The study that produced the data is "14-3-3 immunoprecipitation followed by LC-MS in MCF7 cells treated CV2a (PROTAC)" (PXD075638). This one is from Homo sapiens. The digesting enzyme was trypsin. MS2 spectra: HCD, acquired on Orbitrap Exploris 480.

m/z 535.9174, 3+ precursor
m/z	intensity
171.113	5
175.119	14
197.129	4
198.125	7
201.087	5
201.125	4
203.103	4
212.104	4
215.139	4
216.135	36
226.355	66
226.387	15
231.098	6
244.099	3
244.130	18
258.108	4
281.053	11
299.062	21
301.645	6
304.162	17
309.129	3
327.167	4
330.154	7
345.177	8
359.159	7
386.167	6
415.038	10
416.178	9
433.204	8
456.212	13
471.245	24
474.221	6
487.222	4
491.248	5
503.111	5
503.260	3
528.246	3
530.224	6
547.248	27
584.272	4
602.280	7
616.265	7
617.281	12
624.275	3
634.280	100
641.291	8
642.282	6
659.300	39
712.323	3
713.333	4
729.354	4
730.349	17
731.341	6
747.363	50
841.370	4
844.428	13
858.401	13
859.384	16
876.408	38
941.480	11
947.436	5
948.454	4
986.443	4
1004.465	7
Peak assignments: 175.119: y1 | 304.162: y2 | 433.204: y3 | 547.248: y4 | 634.280: y5 | 747.363: y6 | 876.408: y7 | 947.436: y8 | 1004.465: y9 | 731.341: y13²⁺ | 244.130: b2 | 345.177: b3 | 474.221: b4 | 602.280: b5 | 659.300: b6 | 859.384: b8 | 416.178: y3-NH3 | 530.224: y4-NH3 | 616.265: y5-H2O | 309.129: y5-NH3²⁺ | 729.354: y6-H2O | 858.401: y7-H2O | 327.167: b3-H2O | 456.212: b4-H2O | 584.272: b5-H2O | 641.291: b6-H2O | 712.323: b7-H2O | 841.370: b8-H2O | 216.135: a2 | 201.087: internal AE | 201.125: internal VT | 203.103: internal TE-CO | 231.098: internal TE | 258.108: internal EQ | 359.159: internal TEQ | 386.167: internal EQGA
Candidate peptides:
- [Carbamidomethyl]-SVTEQGAELSNEER [fairly high, 85%]
PTMs: carbamidomethylation on the N-terminus; Formula: C63H104N20O29; Calculated monoisotopic mass: 1604.7278 Da; Precursor mass error: +1.6 ppm; Share of listed intensity explained: 65%; Organism: Homo sapiens; Neutral mass: 1604.730 Da; Stretches of unproven order: none